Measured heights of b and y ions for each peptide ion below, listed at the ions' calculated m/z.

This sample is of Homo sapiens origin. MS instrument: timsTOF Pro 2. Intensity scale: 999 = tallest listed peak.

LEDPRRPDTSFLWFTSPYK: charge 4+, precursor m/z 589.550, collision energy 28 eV
306.161: 543 b5^2,
384.212: 824 b6^2,
407.229: 535 y3,
490.251: 114 b8^2,
494.261: 88 y4,
584.291: 263 b10^2,
595.309: 254 y5,
657.826: 280 b11^2,
714.367: 999 b12^2,
742.377: 219 y6,
746.361: 482 y12^2,
807.407: 193 b13^2,
928.456: 517 y7,
1314.644: 421 b11,
1427.728: 219 b12

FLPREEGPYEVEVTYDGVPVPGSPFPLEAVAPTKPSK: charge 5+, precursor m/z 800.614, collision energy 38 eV
329.200: 478 y6^2,
331.198: 446 y3,
364.719: 776 y7^2,
415.214: 276 b7^2,
449.771: 542 y9^2,
459.293: 425 y4,
463.740: 266 b8^2,
545.272: 999 b9^2,
560.340: 117 y5,
609.793: 829 b10^2,
619.361: 659 y12^2,
643.356: 117 b5,
657.393: 436 y6,
659.327: 510 b11^2,
692.895: 117 y13^2,
723.849: 659 b12^2,
728.430: 563 y7,
741.422: 574 y14^2,
773.383: 542 b13^2,
813.448: 213 y16^2,
823.907: 861 b14^2,
827.499: 234 y8,
829.420: 404 b7,
861.975: 988 y17^2,
898.536: 383 y9,
911.509: 425 y18^2,
960.035: 478 y19^2,
962.952: 106 b16^2,
1009.570: 117 y20^2,
1027.578: 244 y10,
1089.523: 223 b19^2,
1089.536: 797 b9,
1095.594: 244 y22^2,
1218.579: 744 b10,
1237.715: 255 y12,
1317.647: 276 b11,
1446.690: 255 b12

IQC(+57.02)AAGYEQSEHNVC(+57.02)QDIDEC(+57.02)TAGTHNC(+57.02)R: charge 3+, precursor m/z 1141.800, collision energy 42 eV
449.193: 781 y3,
544.255: 126 b5,
601.276: 253 b6,
774.812: 494 y13^2,
794.346: 126 b14^2,
918.857: 999 y15^2,
1201.979: 115 y20^2,
1440.572: 126 y24^2,
1591.624: 873 y27^2

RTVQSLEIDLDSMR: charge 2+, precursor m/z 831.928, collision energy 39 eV
393.191: 946 y3,
508.218: 386 y4,
572.315: 421 b5,
621.302: 228 y5,
685.399: 403 b6,
814.442: 473 b7,
849.413: 999 y7,
1042.553: 175 b9,
1270.664: 175 b11,
1488.736: 911 b13,
1506.747: 508 y13

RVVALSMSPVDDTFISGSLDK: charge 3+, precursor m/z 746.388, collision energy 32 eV
256.177: 619 b2,
422.739: 619 b8^2,
462.256: 317 y4,
471.265: 206 b9^2,
539.366: 428 b5,
606.309: 666 y6,
626.398: 159 b6,
686.350: 904 b13^2,
697.346: 333 y13^2,
719.393: 999 y7,
757.439: 491 b7,
759.885: 777 b14^2,
844.471: 539 b8,
866.462: 396 y8,
967.509: 999 y9,
1082.536: 380 y10,
1197.563: 602 y11,
1270.646: 428 b12,
1393.685: 174 y13

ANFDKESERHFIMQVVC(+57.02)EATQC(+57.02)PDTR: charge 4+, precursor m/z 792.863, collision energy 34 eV
276.167: 913 y2,
439.195: 107 y7^2,
488.246: 365 y4,
539.235: 118 y9^2,
619.250: 580 y10^2,
648.277: 859 y5,
681.315: 634 b11^2,
776.336: 140 y6,
792.352: 881 b7,
867.407: 559 b14^2,
877.383: 333 y7,
916.941: 247 b15^2,
948.420: 569 y8,
966.475: 440 b16^2,
1046.474: 881 y17^2,
1046.491: 269 b17^2,
1077.463: 279 y9,
1111.012: 483 b18^2,
1146.530: 376 b19^2,
1237.494: 569 y10,
1261.084: 419 b21^2,
1341.099: 999 b22^2

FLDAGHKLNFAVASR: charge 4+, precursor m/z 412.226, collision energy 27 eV
262.151: 321 y2,
321.156: 339 b6^2,
333.188: 574 y3,
376.187: 310 b3,
432.257: 999 y4,
498.767: 299 b9^2,
503.294: 436 y5,
503.296: 172 y9^2,
650.362: 258 y6,
693.368: 287 y13^2,
764.405: 276 y7,
882.483: 161 b8,
1005.584: 132 y9

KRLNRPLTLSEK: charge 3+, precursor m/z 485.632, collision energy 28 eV
334.719: 504 b5^2,
363.187: 383 y3,
472.282: 430 y8^2,
476.271: 635 y4,
490.312: 243 b8^2,
512.330: 504 b4,
546.854: 971 b9^2,
577.319: 243 y5,
590.370: 906 b10^2,
654.891: 999 b11^2,
663.896: 784 y11^2,
668.431: 93 b5

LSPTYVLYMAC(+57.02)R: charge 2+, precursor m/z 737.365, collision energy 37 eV
335.150: 479 y2,
537.227: 999 y4,
562.287: 562 b5,
700.291: 208 y5,
813.375: 229 y6,
937.503: 208 b8,
1176.554: 624 y9,
1273.607: 458 y10

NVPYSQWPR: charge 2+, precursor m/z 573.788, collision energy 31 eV
272.172: 190 y2,
311.171: 999 b3,
458.251: 172 y3,
586.310: 999 y4,
673.342: 655 y5,
836.405: 827 y6,
933.458: 947 y7